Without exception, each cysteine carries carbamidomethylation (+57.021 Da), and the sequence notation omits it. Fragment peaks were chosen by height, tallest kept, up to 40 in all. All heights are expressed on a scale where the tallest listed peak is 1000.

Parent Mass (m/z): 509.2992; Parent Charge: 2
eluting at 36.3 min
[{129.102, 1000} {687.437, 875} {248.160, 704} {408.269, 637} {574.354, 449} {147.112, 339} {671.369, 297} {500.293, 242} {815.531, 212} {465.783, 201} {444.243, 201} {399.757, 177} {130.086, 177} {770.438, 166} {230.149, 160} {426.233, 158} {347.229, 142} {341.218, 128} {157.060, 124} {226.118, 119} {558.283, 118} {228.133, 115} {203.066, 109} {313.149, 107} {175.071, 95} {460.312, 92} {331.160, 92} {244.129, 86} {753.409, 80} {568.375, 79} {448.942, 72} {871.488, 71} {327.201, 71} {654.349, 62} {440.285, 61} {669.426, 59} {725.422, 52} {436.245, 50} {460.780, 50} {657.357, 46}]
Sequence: SDKLNLVTK (99%)
PTMs: none | Precursor error: -2.7 ppm | Bonds covered: 8 of 8 | Protein: WD repeat-containing protein 20 (WDR20, Q8TBZ3)
Marked peaks:
129.102	y1-H2O
130.086	y1-NH3
147.112	y1
175.071	a2
203.066	b2
228.133	int(LN)
230.149	y2-H2O
244.129	int(DK)
248.160	y2
313.149	b3-H2O
327.201	int(NLV)
331.160	b3
341.218	int(LNL)
347.229	y3
399.757	y7-NH3++
408.269	y7++
426.233	b4-H2O
436.245	b8++
440.285	int(LNLV)
444.243	b4
460.312	y4
465.783	y8++
500.293	p-H2O++
558.283	b5
574.354	y5
654.349	b6-NH3
669.426	y6-H2O
671.369	b6
687.437	y6
753.409	b7-NH3
770.438	b7
815.531	y7
871.488	b8

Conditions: The sample is from Homo sapiens. Fragmentation technique: HCD.